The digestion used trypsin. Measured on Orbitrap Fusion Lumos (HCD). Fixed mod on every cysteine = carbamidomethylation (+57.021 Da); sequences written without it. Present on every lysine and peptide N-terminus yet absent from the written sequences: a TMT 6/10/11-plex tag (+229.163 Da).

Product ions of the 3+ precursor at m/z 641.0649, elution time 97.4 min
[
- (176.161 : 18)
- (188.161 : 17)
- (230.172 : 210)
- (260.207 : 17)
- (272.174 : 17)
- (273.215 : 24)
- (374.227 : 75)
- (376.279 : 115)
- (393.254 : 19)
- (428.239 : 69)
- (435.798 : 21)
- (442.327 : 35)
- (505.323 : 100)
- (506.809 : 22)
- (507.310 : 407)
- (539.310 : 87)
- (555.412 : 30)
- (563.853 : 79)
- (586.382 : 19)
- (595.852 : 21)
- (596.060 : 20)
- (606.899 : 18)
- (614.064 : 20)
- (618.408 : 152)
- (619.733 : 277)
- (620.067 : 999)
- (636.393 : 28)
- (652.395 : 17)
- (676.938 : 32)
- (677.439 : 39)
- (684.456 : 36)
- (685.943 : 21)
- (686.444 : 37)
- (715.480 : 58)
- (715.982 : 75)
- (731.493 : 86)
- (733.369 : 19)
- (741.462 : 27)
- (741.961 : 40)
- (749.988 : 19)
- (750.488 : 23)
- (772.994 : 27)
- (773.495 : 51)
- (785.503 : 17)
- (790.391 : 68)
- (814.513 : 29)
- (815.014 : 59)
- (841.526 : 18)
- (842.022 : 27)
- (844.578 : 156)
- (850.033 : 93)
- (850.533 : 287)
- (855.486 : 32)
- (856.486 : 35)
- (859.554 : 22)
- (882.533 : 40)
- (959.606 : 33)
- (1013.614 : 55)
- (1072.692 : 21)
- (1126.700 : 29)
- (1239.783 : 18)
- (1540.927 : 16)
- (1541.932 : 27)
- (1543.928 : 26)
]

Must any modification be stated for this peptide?
Yes, the following: oxidation on M1.

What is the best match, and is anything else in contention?
M[+15.9949]DKLDIILEK - very high

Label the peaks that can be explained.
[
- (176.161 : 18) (?)
- (188.161 : 17) (?)
- (230.172 : 210) (intact tag)
- (260.207 : 17) (?)
- (272.174 : 17) (?)
- (273.215 : 24) (?)
- (374.227 : 75) (?)
- (376.279 : 115) (y1)
- (393.254 : 19) (?)
- (428.239 : 69) (b2-CH4SO)
- (435.798 : 21) (?)
- (442.327 : 35) (?)
- (505.323 : 100) (y2)
- (506.809 : 22) (?)
- (507.310 : 407) (?)
- (539.310 : 87) (b5 2+)
- (555.412 : 30) (?)
- (563.853 : 79) (?)
- (586.382 : 19) (?)
- (595.852 : 21) (b6 2+)
- (596.060 : 20) (?)
- (606.899 : 18) (?)
- (614.064 : 20) (?)
- (618.408 : 152) (y3)
- (619.733 : 277) (p-CH4SO 3+)
- (620.067 : 999) (?)
- (636.393 : 28) (?)
- (652.395 : 17) (b7 2+)
- (676.938 : 32) (?)
- (677.439 : 39) (?)
- (684.456 : 36) (?)
- (685.943 : 21) (?)
- (686.444 : 37) (?)
- (715.480 : 58) (y8 2+)
- (715.982 : 75) (y8 2+ iso1)
- (731.493 : 86) (y4)
- (733.369 : 19) (?)
- (741.462 : 27) (?)
- (741.961 : 40) (?)
- (749.988 : 19) (?)
- (750.488 : 23) (?)
- (772.994 : 27) (y9 2+)
- (773.495 : 51) (?)
- (785.503 : 17) (b3-CH4SO)
- (790.391 : 68) (?)
- (814.513 : 29) (?)
- (815.014 : 59) (?)
- (841.526 : 18) (?)
- (842.022 : 27) (?)
- (844.578 : 156) (y5)
- (850.033 : 93) (?)
- (850.533 : 287) (?)
- (855.486 : 32) (?)
- (856.486 : 35) (?)
- (859.554 : 22) (?)
- (882.533 : 40) (?)
- (959.606 : 33) (y6)
- (1013.614 : 55) (b5-CH4SO)
- (1072.692 : 21) (y7)
- (1126.700 : 29) (b6-CH4SO)
- (1239.783 : 18) (b7-CH4SO)
- (1540.927 : 16) (?)
- (1541.932 : 27) (?)
- (1543.928 : 26) (?)
]

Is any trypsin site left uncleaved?
1, namely after K3.

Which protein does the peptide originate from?
Uncharacterized protein (Dhaf_2216, B8FSN8), residues 1 to 10.

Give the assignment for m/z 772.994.
m/z 772.994 is identified as y9 2+, representing the last 9 residues (DKLDIILEK), charge 2+.

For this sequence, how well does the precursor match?
Error in ppm: +8.0 (calculated m/z 641.0598).